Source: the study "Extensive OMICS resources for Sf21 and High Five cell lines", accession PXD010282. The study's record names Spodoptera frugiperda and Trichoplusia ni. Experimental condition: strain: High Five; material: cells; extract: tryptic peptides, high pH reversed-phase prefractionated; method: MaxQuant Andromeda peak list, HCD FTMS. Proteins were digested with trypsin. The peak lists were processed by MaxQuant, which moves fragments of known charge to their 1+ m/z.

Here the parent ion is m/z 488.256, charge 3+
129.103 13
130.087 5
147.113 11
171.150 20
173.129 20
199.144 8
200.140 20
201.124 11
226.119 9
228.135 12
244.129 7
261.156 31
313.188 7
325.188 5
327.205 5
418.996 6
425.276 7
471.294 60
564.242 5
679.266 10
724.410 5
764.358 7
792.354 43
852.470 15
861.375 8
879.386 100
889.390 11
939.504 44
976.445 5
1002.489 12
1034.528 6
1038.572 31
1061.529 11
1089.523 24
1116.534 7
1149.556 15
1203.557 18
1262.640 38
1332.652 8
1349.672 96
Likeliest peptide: LSIDRYEDPLNK - very strong, 99%
Mods: none; Calculated monoisotopic mass: 1461.7464 Da; From protein: Malic enzyme (LOC113492630, A0A7E5VCH9); Protein's organism: Trichoplusia ni; Neutral mass: 1461.746 Da; Order not shown by the fragments: R5-D8
What each peak is:
y1-18	129.103
y1-17	130.087
y1	147.113
a2	173.129
int. LN-28	200.140
b2	201.124
int. LN	228.135
y2-17	244.129
y2	261.156
int. PLN	325.188
y4	471.294
int. DRYE	564.242
y8	1034.528
a9	1061.529
b9	1089.523
y9	1149.556
y10	1262.640
y11-17	1332.652
y11	1349.672